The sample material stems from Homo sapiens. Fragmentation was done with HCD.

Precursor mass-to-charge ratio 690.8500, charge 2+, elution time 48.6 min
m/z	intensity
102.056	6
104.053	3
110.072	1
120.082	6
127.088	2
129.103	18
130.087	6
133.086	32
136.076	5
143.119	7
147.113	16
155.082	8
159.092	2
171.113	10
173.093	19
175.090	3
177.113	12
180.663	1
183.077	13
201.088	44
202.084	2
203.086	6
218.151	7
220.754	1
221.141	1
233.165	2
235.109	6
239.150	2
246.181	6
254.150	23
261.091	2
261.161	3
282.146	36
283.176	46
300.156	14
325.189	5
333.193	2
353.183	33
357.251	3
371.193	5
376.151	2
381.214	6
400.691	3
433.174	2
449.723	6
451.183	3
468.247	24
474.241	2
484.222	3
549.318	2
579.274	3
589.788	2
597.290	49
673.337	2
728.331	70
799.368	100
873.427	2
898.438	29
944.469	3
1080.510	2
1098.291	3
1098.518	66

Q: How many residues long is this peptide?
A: 13 residues long.

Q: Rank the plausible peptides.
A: PGKEAVAMESYAK, probability 0.99

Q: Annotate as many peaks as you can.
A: y1 at 147.11 | y2 at 218.15 | y3 at 381.21 | y4 at 468.25 | y5 at 597.29 | y6 at 728.33 | y7 at 799.37 | y8 at 898.44 | y8^2 at 449.72 | y10 at 1098.52 | b2 at 155.08 | b3 at 283.18 | y1-H2O at 129.10 | y1-NH3 at 130.09 | y5-H2O at 579.27 | y10-H2O at 1080.51 | a2 at 127.09 | internal-AV-CO at 143.12 | internal-AV at 171.11 | internal-EA-CO at 173.09 | internal-AM-CO at 175.09 | internal-EA-H2O at 183.08 | internal-EA at 201.09 | internal-AM at 203.09 | internal-YA at 235.11 | internal-ME at 261.09 | internal-EAV-H2O at 282.15 | internal-EAV at 300.16 | internal-EAVA at 371.19 | internal-ESYA at 451.18 | E immonium at 102.06 | M immonium at 104.05 | Y immonium at 136.08

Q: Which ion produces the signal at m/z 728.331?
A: For m/z 728.331, the assignment is y6: the last 6 residues (MESYAK), charge 1+.

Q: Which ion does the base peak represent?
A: What appears at m/z 799.368 is y7, namely the last 7 residues (AMESYAK), charge 1+.